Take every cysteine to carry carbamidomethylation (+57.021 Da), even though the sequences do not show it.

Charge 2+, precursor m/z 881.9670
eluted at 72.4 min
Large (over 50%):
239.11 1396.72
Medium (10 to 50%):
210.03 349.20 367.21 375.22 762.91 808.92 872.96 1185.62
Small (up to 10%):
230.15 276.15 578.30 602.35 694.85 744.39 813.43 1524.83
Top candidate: HTKPNPMAGVQGGIVEK
Match confidence: 0.99
PTMs: none
Error: -0.1 ppm
Matched intensity: 97%
Cleavages seen: 8 of 16
Protein's organism: Pseudomonas putida
Residues whose order the peaks leave open: P4-N5, P6-Q11, G12-I14
What each peak is: internal TK 230.15, b2 239.11, y2 276.15, b3-H2O 349.20, b3 367.21, y3 375.22, b5 578.30, y6 602.35, b14^2+ 694.85, b15^2+ 744.39, y15^2+ 762.91, b16^2+ 808.92, y16^2+ 813.43, p-H2O^2+ 872.96, y12 1185.62, y14 1396.72, y15 1524.83

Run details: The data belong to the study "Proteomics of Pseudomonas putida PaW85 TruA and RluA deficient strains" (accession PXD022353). The sample derives from Pseudomonas putida KT2440. Conditions of this sample: strain: PaW85 (KT2440 isogenic); material: whole cells; genotype: rluA deletion; medium: M9 glucose + casamino acids; time: mid-log phase. The proteins were cleaved with trypsin. Spectra were acquired on LTQ Orbitrap XL.